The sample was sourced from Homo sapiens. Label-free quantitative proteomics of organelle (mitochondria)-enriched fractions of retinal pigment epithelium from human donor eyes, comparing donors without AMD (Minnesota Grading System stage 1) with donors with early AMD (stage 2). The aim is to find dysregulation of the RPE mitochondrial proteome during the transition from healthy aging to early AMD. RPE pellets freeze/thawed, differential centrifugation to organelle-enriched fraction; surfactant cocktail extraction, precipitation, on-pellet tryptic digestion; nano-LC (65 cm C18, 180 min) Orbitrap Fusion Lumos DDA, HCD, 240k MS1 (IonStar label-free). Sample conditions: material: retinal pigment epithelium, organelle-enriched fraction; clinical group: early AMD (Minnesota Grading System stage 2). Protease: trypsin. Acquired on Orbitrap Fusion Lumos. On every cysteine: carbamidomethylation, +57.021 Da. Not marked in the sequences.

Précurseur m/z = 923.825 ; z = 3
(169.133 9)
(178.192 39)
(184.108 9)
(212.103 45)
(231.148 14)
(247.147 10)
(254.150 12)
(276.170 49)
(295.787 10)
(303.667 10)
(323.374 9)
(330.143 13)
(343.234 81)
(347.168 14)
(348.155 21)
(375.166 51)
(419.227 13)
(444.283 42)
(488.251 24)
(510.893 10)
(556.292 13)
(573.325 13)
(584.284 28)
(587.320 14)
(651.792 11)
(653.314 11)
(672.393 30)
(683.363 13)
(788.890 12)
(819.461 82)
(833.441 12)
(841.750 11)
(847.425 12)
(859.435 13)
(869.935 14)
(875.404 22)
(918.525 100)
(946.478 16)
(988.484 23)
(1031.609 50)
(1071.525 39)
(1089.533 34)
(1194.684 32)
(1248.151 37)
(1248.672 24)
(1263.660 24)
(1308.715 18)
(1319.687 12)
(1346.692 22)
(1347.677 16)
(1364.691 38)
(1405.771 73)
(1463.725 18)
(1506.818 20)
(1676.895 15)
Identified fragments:
* 918.525 = y8
* 819.461 = y7
* 343.234 = y3
* 1405.771 = y12
* 375.166 = int. PNY
* 1031.609 = y9
* 276.170 = b2
* 212.103 = int. PN
* 444.283 = y4
* 1364.691 = b12
* 1194.684 = y10
* 672.393 = y6
* 584.284 = int. PSYVH
* 1263.660 = b11
* 488.251 = int. PNYI
* 1346.692 = b12-H2O
* 348.155 = int. PSY
* 1506.818 = y13
* 1308.715 = y11
* 1347.677 = b12-NH3
* 946.478 = b8
* 1676.895 = y15
* 587.320 = int. PNYIV
* 869.935 = b15++
* 859.435 = b7
* 419.227 = int. FGLT
* 556.292 = y5-NH3
* 330.143 = int. PSY-H2O
* 573.325 = y5
* 184.108 = int. PN-CO
Candidates, best first:
1) FKPSYVHSFGLTPNYIVFVETPVK	99%
Mods: none
Chemical formula: C135H197N29O34
Taxon: Homo sapiens
Precursor neutral mass: 2768.453 Da